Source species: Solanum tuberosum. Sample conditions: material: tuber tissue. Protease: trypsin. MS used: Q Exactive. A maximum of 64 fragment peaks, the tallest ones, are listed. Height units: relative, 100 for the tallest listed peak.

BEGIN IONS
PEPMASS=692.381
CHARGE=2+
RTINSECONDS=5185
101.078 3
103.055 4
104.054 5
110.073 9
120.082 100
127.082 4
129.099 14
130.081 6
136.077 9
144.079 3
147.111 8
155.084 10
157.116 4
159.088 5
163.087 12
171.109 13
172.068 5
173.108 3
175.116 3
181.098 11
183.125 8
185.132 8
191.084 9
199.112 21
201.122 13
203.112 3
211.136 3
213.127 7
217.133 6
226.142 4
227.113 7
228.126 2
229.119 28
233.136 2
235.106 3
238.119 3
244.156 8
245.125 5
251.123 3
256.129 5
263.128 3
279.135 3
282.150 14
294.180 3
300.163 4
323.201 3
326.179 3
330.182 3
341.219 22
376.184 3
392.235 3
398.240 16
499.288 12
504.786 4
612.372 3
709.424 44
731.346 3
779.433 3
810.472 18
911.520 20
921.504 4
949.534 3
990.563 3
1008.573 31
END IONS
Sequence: LDFPTTPLTGPPK (prob. 99%)
Formula: C65H102N14O19; Calculated mass: 1382.7446 Da; Share of listed intensity explained: 55%; Backbone bonds with an ion: 10 of 12; From protein: Multicopper oxidase (KY290_034725, A0ABQ7U412); Protein's organism: Solanum tuberosum; Measured neutral mass: 1382.747 Da; Residues whose order the peaks leave open: L1-D2
What each peak is: 147.11 = y1+ | 341.22 = y3+ | 398.24 = y4+ | 499.29 = y5+ | 612.37 = y6+ | 709.42 = y7+ | 810.47 = y8+ | 911.52 = y9+ | 1008.57 = y10+ | 504.79 = y10++ | 229.12 = b2+ | 376.18 = b3+ | 990.56 = y10-H2O+ | 201.12 = a2+ | 238.12 = internal TGP-H2O | 256.13 = internal TGP | 120.08 = Imm-F